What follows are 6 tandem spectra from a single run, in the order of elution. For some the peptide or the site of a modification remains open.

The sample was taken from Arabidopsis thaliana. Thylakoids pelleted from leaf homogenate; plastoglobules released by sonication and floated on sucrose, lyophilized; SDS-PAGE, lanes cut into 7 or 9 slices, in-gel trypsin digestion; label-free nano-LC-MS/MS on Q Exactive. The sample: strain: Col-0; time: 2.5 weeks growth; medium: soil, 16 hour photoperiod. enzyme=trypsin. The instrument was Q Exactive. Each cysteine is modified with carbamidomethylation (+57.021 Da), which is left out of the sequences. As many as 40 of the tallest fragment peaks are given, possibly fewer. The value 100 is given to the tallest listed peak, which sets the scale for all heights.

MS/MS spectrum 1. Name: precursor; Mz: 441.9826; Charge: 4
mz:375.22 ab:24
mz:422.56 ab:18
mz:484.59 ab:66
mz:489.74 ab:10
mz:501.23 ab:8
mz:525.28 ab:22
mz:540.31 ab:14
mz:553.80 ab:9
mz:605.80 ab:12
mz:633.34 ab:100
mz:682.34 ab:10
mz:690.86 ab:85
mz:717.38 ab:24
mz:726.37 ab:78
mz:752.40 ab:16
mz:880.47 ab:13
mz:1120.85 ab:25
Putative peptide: EALADGEKAKDYVVEK, probable, 90%
Elemental formula: C77H125N19O28; Precursor error: +4.0 ppm; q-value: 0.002
Peak assignments:
- y3, 375.22
- y6, 752.40
- y7, 880.47
- y9++, 540.31
- y11++, 633.34
- y11+++, 422.56
- y12++, 690.86
- y13++, 726.37
- y13+++, 484.59
- y12-NH3++, 682.34
- y13-H2O++, 717.38

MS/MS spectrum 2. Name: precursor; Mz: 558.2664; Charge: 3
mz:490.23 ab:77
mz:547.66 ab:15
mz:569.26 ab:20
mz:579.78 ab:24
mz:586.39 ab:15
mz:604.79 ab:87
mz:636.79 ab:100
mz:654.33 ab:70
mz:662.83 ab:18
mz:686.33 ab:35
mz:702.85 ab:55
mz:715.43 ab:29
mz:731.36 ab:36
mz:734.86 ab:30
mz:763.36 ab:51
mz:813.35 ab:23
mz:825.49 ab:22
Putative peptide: FGPVDTSRPGM[Oxidation]FSMK, uncertain, 55%; alternatively FGPVDTSRPGMFSM[Oxidation]K, outside chance, 35%
Same sequence; the site is what is uncertain.
Species: Arabidopsis thaliana
Peak assignments (first sequence):
- y11++, 636.79
- y12++, 686.33
- y13++, 734.86
- y14++, 763.36
- y11-CH4SO++, 604.79
- y12-CH4SO++, 654.33
- y13-CH4SO++, 702.85
- y14-CH4SO++, 731.36

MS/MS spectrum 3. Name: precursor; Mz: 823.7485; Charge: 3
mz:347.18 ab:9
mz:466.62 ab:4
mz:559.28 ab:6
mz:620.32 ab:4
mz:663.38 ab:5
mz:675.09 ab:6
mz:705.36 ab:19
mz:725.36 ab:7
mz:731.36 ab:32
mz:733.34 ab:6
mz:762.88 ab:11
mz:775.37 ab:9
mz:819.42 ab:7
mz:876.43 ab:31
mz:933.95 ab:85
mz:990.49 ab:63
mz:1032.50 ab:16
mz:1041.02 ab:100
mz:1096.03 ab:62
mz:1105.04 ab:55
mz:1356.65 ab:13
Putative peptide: LFQTIDNLDYAARSKSSPDAEK, probable, 90%
Elemental formula: C107H169N29O38; Precursor error: +2.2 ppm; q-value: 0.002
Peak assignments:
- y5, 559.28
- y7, 733.34
- y13++, 705.36
- y14++, 762.88
- y15++, 819.42
- y16++, 876.43
- y17++, 933.95
- y18++, 990.49
- y19++, 1041.02
- y20++, 1105.04
- y19-NH3++, 1032.50
- y20-H2O++, 1096.03

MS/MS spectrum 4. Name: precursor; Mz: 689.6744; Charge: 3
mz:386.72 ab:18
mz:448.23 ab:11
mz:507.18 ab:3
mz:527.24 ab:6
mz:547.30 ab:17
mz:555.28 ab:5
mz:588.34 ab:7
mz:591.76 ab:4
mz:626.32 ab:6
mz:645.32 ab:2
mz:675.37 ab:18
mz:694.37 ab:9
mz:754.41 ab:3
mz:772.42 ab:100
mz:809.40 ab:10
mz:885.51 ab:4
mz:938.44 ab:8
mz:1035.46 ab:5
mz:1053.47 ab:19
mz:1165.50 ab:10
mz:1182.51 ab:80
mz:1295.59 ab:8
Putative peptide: M[Oxidation]SETNTTDAKTVPAEAEKK, uncertain, 60%
Peak assignments:
- y6, 675.37
- y7, 772.42
- y7++, 386.72
- y13++, 694.37
- b12, 1295.59
- y7-H2O, 754.41
- int(PAEAEK), 626.32

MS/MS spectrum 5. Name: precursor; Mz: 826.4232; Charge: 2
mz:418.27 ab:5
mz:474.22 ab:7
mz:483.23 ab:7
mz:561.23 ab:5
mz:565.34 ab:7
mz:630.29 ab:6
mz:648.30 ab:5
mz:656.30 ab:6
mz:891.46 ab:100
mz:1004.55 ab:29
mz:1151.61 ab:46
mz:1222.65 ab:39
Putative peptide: not identified

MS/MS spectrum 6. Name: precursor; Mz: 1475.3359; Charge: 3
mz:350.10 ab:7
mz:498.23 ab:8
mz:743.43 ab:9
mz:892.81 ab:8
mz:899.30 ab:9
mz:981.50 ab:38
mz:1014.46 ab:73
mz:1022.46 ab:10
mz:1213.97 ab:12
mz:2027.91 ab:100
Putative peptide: RCEPVSEM[Oxidation]LFKNYNVCSPNAHMPAGLTDVNCSNPQSQR, uncertain, 50%; alternatively RCEPVSEMLFKNYNVCSPNAHM[Oxidation]PAGLTDVNCSNPQSQR, outside chance, 10%
Same sequence; the site is what is uncertain.
Peak assignments (first sequence):
- b16++, 1022.46